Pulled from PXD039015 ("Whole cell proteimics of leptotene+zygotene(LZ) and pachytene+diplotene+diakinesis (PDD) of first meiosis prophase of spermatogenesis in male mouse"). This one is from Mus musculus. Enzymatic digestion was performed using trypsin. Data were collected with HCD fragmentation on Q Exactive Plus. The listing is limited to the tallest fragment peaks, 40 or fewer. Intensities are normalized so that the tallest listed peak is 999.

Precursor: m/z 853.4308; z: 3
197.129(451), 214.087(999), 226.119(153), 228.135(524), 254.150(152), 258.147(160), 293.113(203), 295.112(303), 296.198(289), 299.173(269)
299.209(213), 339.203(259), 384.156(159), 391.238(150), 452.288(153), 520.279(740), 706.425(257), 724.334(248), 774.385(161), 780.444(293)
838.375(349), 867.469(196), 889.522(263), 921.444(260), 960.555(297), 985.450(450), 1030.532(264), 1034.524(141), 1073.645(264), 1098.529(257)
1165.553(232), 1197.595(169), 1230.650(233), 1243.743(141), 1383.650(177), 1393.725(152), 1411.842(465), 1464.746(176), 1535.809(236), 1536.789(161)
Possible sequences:
#1 GYYEQTGVGPLPVVLFNGM[Oxidation]PFEK - 90%
Modified residues: oxidation on M19
Explained intensity: 33%
Backbone bonds with an ion: 8 of 22
What each peak is:
254.150,internal VGP
258.147,y2-H2O
296.198,internal PVV
384.156,b3
520.279,y4
724.334,y6
838.375,y7
921.444,y8-CH4SO
985.450,y8
1098.529,y9
1165.553,b11
1197.595,y10
1393.725,y12
Likely also present: VGAVASLIQSVASFSIYSPHTGIQK, charge 3, m/z 854.14; its peaks: b3 228.135, y8 867.469, y9 1030.532, y11 1230.650, y13 1464.746